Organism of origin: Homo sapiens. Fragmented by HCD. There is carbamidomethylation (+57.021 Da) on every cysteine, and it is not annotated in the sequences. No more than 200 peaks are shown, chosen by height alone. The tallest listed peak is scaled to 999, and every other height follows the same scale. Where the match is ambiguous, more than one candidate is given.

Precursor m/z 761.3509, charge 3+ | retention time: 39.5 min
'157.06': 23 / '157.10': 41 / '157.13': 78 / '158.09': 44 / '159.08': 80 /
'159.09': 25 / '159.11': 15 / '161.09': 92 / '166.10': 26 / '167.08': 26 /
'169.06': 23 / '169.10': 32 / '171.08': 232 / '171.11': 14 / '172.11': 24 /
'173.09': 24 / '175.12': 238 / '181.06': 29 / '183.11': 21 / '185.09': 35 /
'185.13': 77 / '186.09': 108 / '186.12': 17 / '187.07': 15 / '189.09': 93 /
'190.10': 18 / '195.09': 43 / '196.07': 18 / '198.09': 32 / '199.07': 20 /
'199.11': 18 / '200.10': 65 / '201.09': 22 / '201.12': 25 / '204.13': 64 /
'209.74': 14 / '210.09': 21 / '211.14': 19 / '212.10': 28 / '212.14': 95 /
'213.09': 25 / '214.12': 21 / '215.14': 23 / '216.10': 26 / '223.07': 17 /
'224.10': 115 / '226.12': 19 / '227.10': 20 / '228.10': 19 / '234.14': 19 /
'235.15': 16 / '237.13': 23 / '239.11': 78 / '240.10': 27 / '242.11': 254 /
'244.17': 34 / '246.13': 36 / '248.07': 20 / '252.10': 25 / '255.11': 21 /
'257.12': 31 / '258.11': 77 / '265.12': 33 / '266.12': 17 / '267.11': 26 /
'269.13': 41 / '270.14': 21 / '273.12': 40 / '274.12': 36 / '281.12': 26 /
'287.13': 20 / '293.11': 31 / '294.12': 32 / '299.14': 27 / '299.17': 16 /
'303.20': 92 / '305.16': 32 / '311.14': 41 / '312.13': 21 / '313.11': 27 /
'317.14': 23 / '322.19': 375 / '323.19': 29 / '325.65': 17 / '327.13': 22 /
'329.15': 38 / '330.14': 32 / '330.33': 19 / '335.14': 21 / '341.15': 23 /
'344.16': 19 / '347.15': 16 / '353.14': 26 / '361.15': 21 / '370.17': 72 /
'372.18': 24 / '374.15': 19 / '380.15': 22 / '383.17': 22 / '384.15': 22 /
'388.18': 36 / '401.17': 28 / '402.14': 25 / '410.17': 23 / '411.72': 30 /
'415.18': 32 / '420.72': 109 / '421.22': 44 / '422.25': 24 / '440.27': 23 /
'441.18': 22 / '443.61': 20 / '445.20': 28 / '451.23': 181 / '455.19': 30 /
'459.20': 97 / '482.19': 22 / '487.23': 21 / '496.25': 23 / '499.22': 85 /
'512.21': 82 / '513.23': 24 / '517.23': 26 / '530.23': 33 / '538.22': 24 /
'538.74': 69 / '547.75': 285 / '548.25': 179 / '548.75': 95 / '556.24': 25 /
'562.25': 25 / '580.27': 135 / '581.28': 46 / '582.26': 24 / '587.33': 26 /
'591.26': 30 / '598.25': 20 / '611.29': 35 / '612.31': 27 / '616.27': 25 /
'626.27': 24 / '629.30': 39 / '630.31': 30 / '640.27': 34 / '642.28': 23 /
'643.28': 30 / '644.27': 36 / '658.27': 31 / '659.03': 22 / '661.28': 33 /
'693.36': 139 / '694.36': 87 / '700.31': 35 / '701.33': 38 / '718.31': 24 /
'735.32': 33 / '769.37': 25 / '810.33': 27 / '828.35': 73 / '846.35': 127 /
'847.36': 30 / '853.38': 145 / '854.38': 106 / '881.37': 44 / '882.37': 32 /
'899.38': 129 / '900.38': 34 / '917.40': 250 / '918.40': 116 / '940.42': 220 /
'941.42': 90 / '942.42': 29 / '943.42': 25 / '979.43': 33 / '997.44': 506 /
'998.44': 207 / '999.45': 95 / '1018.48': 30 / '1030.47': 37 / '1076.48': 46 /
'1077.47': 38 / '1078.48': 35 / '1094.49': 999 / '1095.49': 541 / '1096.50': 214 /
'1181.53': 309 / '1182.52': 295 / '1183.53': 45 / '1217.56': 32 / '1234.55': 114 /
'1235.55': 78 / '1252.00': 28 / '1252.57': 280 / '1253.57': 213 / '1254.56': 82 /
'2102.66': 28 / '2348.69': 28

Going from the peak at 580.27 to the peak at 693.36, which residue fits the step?
That is a gap of 113.09, so it matches leucine or isoleucine (L/I) (residue mass 113.08).

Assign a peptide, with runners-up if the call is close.
TSAGAEGSGQALASPGSCLEEFR - 0.99

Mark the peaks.
175.12	y1
322.19	y2
451.23	y3
226.12	y3 2+
580.27	y4
693.36	y5
853.38	y6
940.42	y7
997.44	y8
499.22	y8 2+
1094.49	y9
547.75	y9 2+
1181.53	y10
591.26	y10 2+
1252.57	y11
189.09	b2
317.14	b4
388.18	b5
517.23	b6
661.28	b8
846.35	b10
917.40	b11
1030.47	b12
158.09	y1-NH3
305.16	y2-NH3
562.25	y4-H2O
979.43	y8-H2O
1076.48	y9-H2O
538.74	y9-H2O 2+
582.26	y10-H2O 2+
1234.55	y11-H2O
171.08	b2-H2O
242.11	b3-H2O
299.14	b4-H2O
370.17	b5-H2O
556.24	b7-H2O
828.35	b10-H2O
899.38	b11-H2O
161.09	a2
157.10	internal-SP-CO
157.13	internal-AL-CO
159.08	internal-SA
167.08	internal-SP-H2O
169.06	internal-EG-H2O
172.11	internal-QA-CO
173.09	internal-AE-CO
185.09	internal-SP
185.13	internal-AL
186.09	internal-GQ
187.07	internal-EG
198.09	internal-SAG-H2O
200.10	internal-QA
201.09	internal-AE
216.10	internal-SAG
240.10	internal-GAE-H2O
246.13	internal-CL-CO
248.07	internal-SC
255.11	internal-SGQ-H2O
257.12	internal-GQA
258.11	internal-GAE
273.12	internal-SGQ
274.12	internal-CL
287.13	internal-SAGA
329.15	internal-AGAE
330.14	internal-GSGQ
344.16	internal-SGQA
361.15	internal-SCL
372.18	internal-LEE
402.14	internal-PGSC
644.27	internal-PGSCLE
323.19	y2 iso1
548.25	y9 2+ iso1
581.28	y4 iso1
694.36	y5 iso1
847.36	b10 iso1
854.38	y6 iso1
900.38	b11-H2O iso1
918.40	b11 iso1
941.42	y7 iso1
942.42	y7 iso2
998.44	y8 iso1
999.45	y8 iso2
1077.47	y9-H2O iso1
1078.48	y9-H2O iso2
1095.49	y9 iso1
1096.50	y9 iso2
1182.52	y10 iso1
1183.53	y10 iso2
1235.55	y11-H2O iso1
1253.57	y11 iso1

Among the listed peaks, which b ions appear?
b2, b4, b5, b6, b8, b10, b11 and b12.